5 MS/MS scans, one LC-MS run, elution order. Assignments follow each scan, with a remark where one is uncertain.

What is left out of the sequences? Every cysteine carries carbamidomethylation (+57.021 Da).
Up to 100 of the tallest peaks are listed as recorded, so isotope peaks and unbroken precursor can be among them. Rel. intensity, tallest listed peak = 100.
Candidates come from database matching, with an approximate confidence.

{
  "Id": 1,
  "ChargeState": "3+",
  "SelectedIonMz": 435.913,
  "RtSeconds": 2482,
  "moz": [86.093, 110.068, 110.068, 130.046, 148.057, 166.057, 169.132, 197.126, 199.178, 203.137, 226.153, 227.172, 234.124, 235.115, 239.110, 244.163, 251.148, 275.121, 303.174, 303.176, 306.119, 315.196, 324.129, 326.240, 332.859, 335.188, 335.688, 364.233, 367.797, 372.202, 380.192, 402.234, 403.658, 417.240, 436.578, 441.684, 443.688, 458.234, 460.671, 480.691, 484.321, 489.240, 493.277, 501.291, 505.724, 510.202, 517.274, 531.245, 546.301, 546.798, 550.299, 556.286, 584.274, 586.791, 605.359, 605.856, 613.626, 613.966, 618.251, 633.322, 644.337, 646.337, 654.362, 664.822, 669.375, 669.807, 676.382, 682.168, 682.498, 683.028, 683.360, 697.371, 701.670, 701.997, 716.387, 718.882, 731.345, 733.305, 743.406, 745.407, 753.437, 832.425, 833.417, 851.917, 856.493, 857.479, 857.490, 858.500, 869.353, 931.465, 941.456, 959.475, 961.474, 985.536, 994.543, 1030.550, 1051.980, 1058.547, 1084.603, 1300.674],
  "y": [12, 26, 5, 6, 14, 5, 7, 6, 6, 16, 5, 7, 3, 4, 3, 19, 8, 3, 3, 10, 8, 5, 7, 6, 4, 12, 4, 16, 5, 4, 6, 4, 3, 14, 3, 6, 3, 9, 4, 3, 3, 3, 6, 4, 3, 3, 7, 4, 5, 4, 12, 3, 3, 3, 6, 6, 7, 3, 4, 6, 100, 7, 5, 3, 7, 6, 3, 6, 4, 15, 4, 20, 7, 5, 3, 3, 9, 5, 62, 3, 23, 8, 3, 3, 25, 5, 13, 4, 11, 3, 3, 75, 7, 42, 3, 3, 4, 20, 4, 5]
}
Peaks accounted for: b10-18 at 985.54; y2 at 303.18; y4 at 517.27; b10-18^2+ at 493.28; b2-18 at 197.13; H immonium at 110.07; y10^2+ at 546.30; y8 at 857.48; y10^2+ isotope at 546.80; b7 at 676.38; y9 at 994.54
Peptide call: LTPHGGIIVDQR
Chance of being right: 0.90
Next best: none in contention
Measured neutral mass: 1304.717 Da

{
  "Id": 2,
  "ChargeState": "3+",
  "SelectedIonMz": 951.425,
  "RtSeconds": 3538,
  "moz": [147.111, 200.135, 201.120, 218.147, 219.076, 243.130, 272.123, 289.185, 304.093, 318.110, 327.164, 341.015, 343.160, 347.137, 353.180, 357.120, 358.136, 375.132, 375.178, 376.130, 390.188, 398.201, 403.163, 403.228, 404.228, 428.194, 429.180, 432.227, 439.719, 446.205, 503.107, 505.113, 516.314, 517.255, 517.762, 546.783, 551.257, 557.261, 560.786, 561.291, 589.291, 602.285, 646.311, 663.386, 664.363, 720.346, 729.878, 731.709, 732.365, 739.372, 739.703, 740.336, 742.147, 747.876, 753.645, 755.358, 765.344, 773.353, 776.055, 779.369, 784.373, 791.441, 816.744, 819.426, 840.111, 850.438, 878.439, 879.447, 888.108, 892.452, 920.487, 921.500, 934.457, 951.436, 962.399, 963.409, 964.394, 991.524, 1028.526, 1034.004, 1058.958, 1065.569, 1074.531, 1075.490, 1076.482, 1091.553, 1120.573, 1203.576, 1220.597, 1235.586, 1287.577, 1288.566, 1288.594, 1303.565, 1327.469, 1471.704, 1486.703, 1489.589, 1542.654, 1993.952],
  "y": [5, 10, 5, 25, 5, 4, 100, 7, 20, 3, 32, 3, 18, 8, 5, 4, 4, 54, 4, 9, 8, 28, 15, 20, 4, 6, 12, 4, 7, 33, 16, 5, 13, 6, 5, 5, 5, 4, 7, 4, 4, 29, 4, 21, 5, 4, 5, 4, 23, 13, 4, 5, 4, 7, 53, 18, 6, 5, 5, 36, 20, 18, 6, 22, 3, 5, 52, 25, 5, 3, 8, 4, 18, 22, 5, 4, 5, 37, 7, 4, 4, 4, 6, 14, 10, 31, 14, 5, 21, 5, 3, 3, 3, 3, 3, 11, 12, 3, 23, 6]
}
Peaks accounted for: y2 at 218.15; y14-17^2+ at 755.36; y1 at 147.11; y2-17 at 201.12; y10 at 1065.57; y8-18^2+ at 432.23; b13 at 1489.59
Peptide call: DWDSQTGTNYTGYSPNPSTFNTVTAK
Chance of being right: 0.60
Next best: none in contention
Measured neutral mass: 2851.253 Da

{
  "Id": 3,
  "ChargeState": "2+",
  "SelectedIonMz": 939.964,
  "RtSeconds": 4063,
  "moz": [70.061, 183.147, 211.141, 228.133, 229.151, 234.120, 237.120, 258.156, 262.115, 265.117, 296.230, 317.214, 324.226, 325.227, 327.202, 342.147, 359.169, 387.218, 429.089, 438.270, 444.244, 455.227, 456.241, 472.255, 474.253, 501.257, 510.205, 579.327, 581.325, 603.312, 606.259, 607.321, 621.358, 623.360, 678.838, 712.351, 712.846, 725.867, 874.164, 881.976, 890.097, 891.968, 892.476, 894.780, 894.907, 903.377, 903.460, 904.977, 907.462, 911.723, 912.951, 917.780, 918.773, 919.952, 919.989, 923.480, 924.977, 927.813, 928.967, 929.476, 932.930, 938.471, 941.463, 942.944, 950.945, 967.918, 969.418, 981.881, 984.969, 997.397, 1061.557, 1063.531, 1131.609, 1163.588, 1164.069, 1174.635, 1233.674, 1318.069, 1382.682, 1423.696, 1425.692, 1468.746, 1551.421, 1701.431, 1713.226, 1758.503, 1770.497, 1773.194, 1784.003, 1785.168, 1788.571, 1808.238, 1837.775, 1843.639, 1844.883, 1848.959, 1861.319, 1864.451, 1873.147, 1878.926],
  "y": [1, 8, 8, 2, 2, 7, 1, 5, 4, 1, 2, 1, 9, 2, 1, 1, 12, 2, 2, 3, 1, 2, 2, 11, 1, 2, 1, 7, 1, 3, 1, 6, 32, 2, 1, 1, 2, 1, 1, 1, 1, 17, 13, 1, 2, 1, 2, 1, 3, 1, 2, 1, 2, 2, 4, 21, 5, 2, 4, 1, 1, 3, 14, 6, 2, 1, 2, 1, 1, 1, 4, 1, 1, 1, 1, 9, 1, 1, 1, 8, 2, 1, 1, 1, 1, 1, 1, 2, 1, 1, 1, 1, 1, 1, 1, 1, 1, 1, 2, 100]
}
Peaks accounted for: p at 1878.93; y12 at 1423.70; b4 at 456.24; b2 at 228.13; b3 at 327.20; y12^2+ at 712.35
Peptide call: INVEPLQDLNYFDGNK
Chance of being right: 0.60
Next best: none in contention
Measured neutral mass: 1877.913 Da

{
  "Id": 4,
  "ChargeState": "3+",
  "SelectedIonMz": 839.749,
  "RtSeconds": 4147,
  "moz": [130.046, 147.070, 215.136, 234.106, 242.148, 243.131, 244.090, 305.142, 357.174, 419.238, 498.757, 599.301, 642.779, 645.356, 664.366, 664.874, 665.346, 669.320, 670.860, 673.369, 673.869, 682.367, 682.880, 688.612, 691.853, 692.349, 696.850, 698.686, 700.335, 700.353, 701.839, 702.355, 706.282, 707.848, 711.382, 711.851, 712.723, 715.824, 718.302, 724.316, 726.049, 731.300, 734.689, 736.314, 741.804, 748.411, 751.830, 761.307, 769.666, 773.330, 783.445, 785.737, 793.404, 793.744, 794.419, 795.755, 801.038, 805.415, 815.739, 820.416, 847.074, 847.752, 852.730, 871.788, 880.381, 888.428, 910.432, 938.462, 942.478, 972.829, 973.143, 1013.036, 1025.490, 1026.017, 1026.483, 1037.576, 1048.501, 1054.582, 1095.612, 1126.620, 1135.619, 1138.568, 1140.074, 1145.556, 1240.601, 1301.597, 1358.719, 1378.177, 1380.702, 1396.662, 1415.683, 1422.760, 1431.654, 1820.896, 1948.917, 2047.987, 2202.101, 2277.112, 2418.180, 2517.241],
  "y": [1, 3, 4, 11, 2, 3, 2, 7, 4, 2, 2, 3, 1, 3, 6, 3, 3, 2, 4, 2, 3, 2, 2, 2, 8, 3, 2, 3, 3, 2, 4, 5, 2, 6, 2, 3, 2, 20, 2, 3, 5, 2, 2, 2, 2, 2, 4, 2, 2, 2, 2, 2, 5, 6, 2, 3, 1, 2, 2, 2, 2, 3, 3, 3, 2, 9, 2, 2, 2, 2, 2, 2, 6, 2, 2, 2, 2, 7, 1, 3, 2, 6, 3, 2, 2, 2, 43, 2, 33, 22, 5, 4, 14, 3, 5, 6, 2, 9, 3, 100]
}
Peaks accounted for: p at 2517.24; y18 at 2047.99; y20^2+ at 1138.57; y17 at 1948.92; b3 at 357.17; y12-18^2+ at 665.35; b2 at 242.15; b11 at 1301.60; y16^2+ at 910.43
Peptide call: IQDIVEMDPEMNHTILISGFSK
Chance of being right: 0.90
Next best: none in contention
Measured neutral mass: 2516.225 Da

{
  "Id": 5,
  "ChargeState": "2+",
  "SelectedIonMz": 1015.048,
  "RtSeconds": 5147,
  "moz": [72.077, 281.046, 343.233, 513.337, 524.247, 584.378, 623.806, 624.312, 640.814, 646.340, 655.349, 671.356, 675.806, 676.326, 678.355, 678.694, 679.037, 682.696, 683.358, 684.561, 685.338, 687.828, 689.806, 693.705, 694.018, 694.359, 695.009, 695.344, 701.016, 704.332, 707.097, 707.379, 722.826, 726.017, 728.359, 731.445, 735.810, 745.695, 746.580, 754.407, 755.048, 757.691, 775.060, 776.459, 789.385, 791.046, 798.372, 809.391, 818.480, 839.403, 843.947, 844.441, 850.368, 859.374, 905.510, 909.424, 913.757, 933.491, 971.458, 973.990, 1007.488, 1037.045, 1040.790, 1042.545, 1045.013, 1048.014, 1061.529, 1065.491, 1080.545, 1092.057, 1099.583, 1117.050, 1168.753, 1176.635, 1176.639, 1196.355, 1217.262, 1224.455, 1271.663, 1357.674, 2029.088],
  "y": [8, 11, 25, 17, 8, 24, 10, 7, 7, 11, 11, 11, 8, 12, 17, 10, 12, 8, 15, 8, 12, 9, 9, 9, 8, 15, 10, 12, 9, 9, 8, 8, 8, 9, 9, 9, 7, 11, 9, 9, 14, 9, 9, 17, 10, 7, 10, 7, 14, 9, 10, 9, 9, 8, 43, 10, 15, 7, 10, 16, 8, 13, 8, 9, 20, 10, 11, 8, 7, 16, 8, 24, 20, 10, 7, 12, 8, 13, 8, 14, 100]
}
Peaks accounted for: p at 2029.09; y9 at 905.51; y3 at 343.23; y6 at 584.38; y5 at 513.34; y8 at 818.48; y12 at 1176.64; y7 at 731.45; b7 at 754.41; b5-18 at 524.25
Peptide call: ENGLQVLVDGVSSFAGLPVK
Chance of being right: 0.90
Next best: none in contention
Measured neutral mass: 2028.081 Da

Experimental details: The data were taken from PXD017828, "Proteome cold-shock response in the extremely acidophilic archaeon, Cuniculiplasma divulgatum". The biological source of the sample is Cuniculiplasma divulgatum. Conditions of this sample: strain: S5 (JCM 30642T); material: cells; medium: modified DSMZ medium 88. Digestion: trypsin.